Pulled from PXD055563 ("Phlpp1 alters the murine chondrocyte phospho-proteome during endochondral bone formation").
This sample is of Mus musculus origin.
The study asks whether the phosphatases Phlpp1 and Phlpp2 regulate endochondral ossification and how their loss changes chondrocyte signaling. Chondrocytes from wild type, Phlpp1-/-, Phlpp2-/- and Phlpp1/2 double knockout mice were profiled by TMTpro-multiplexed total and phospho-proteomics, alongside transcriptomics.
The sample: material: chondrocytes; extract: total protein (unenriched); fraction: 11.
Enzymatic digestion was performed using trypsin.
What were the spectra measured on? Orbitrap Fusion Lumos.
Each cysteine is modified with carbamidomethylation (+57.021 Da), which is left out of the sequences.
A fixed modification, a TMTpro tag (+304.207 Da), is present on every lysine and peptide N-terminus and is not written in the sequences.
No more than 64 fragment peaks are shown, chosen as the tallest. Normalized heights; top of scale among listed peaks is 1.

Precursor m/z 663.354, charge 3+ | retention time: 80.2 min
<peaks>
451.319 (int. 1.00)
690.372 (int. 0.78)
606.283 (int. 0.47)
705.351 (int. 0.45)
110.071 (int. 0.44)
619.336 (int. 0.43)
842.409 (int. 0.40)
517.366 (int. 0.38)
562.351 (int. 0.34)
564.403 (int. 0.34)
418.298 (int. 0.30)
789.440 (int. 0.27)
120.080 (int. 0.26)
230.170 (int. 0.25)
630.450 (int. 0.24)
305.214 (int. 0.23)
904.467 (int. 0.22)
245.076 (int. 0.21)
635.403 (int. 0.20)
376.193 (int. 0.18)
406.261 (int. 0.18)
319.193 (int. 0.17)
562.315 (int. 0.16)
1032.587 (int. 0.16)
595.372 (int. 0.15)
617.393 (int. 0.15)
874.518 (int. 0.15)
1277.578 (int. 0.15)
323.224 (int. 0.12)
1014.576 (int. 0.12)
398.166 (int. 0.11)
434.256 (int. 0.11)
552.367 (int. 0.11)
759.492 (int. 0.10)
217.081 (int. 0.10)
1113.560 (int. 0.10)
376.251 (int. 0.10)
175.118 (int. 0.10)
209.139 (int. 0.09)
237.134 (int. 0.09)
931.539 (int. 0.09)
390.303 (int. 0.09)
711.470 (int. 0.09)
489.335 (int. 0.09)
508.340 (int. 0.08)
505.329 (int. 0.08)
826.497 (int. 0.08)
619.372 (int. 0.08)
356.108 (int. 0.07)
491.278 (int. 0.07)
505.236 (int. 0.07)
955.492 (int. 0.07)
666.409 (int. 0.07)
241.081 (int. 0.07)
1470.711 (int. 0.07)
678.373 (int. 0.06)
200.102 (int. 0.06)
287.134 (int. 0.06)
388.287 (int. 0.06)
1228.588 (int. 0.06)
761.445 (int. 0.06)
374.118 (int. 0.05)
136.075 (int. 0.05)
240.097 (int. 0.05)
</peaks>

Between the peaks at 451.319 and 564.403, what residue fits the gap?
Difference 113.084, in line with leucine or isoleucine (L/I) (residue mass 113.084).

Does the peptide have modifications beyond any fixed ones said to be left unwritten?
Modifications to report: none.

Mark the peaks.
120.080  F immonium
200.102  AGA internal
305.214  intact tag
356.108  DEE-H2O internal
374.118  DEE internal
406.261  a1
434.256  b1
451.319  y1
491.278  b2
562.315  b3
564.403  y2
619.336  b4
690.372  b5
711.470  y3
761.445  a6
789.440  b6
826.497  y4
904.467  b7
1277.578  b10

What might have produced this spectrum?
EGAGAVDEEDFIK, 99%

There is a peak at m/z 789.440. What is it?
The signal at m/z 789.440 corresponds to b6, namely the first 6 residues (EGAGAV), charge 1+.

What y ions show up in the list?
y1, y2, y3 and y4.

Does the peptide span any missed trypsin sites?
Missed cleavages: none.

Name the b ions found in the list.
b1, b2, b3, b4, b5, b6, b7 and b10.